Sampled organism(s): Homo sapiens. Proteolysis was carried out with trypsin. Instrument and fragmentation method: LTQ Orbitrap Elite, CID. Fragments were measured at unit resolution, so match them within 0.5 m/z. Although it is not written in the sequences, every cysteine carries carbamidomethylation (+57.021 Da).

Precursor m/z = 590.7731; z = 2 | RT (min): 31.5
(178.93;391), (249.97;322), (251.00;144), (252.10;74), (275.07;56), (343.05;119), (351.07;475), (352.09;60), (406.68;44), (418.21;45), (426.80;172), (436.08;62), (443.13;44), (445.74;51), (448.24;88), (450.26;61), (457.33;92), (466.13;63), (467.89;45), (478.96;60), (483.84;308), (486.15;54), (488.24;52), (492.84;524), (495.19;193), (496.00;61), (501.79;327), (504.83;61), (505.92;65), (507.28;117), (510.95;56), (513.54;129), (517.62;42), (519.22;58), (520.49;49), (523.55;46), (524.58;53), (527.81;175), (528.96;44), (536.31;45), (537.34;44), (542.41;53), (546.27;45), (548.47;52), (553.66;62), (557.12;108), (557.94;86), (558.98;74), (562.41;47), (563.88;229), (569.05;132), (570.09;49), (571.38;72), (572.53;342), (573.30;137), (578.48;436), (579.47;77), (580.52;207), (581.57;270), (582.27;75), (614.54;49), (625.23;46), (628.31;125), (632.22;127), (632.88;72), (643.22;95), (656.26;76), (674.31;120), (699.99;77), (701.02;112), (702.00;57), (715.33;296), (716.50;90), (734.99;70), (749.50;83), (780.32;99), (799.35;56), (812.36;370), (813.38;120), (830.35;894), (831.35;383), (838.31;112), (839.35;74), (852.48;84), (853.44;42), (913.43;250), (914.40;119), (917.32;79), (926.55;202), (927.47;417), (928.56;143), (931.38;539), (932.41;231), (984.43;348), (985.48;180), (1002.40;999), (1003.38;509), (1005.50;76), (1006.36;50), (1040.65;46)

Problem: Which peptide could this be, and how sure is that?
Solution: EGRPFSGVTAC - near certain

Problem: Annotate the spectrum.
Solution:
178.93	y1
249.97	y2
343.05	b3
351.07	y3
352.09	y3+i
450.26	y4
501.79	b10²⁺
507.28	y5
581.57	precursor-H2O²⁺
656.26	b6-H2O
674.31	b6
812.36	b8-H2O
813.38	b8-H2O+i
830.35	b8
831.35	b8+i
838.31	y8
839.35	y8+i
913.43	b9-H2O
931.38	b9
932.41	b9+i
984.43	b10-H2O
985.48	b10-H2O+i
1002.40	b10
1003.38	b10+i

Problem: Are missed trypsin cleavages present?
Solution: There are none.